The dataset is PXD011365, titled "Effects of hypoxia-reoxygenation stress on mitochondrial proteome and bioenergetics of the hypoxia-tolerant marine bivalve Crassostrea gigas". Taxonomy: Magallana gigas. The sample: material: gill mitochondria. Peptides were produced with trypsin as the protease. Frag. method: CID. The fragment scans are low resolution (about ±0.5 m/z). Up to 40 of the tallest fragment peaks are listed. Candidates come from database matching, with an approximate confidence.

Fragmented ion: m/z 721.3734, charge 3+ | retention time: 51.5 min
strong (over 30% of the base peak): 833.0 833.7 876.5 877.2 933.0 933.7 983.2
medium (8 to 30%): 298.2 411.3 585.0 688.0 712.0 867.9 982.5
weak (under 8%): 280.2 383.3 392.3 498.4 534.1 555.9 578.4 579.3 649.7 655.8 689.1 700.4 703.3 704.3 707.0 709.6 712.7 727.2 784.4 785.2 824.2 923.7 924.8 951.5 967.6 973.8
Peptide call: TPVISPDGTVEVNFKGETGSK (0.99)
Modifications: none; Monoisotopic mass: 2161.0903 Da; Precursor error: +3.7 ppm; Precursor neutral mass: 2161.098 Da
What each peak is: b3-H2O = 280.2, b3 = 298.2, a4 = 383.3, y4 = 392.3, b4 = 411.3, b5 = 498.4, y10^2+ = 534.1, y6 = 578.4, y17^3+ = 585.0, y20^3+ = 688.0, y14^2+ = 727.2, y16^2+ = 833.0, y17-NH3^2+ or y17-H2O^2+ = 867.9, y17^2+ = 876.5, y18^2+ = 933.0, y19^2+ = 982.5